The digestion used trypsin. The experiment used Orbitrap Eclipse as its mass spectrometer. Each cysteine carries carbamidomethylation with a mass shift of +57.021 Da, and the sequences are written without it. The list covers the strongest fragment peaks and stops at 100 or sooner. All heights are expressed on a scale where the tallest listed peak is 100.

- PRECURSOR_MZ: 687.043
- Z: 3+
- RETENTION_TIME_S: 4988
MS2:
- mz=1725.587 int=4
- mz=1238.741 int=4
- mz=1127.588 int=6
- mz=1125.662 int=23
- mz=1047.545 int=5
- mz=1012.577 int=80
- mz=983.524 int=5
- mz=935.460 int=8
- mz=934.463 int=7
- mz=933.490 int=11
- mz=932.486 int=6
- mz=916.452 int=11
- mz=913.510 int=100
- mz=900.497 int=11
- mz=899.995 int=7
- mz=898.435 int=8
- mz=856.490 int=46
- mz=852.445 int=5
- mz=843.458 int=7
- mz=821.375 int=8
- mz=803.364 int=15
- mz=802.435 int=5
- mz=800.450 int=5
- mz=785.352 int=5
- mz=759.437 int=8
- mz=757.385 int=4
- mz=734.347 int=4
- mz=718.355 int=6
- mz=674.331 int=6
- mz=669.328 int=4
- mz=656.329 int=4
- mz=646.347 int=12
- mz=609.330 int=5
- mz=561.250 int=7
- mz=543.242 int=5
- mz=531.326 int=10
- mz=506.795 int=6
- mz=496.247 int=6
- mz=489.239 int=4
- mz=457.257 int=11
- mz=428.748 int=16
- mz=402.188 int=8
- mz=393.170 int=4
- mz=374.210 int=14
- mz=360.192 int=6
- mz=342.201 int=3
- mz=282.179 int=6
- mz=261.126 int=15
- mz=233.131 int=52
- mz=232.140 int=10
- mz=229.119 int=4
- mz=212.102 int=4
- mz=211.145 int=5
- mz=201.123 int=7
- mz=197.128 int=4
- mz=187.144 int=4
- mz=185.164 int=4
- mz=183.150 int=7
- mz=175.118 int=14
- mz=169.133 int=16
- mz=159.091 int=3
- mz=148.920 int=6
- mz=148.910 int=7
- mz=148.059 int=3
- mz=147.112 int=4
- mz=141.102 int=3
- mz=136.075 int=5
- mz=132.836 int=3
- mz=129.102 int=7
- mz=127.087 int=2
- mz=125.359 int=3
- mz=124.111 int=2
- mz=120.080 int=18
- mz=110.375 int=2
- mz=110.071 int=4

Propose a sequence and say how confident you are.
{"M(+15.99)IIDSGTSLIVGPLDEVKR": "near certain"}

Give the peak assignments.
913.510 [y8], 1012.577 [y9], 233.131 [a2], 856.490 [y7], 1125.662 [y10], 428.748 [y7++], 261.126 [b2], 803.364 [b8-H2O], 374.210 [b3], 175.118 [y1], 646.347 [y5], 457.257 [y8++], 900.497 [y17++ M+1], 916.452 [b9-H2O], 531.326 [y4], 935.460 [b9 M+1], 759.437 [y6], 821.375 [b8], 934.463 [b9], 843.458 [y16++], 201.123 [int(SL)], 183.150 [int(PL-CO)], 899.995 [y17++], 506.795 [y9++], 1047.545 [b10], 211.145 [int(PL)], 1238.741 [y11], 734.347 [b7], 197.128 [b2-CH4SO], 229.119 [int(ID)], 489.239 [b4], 342.201 [int(IID)]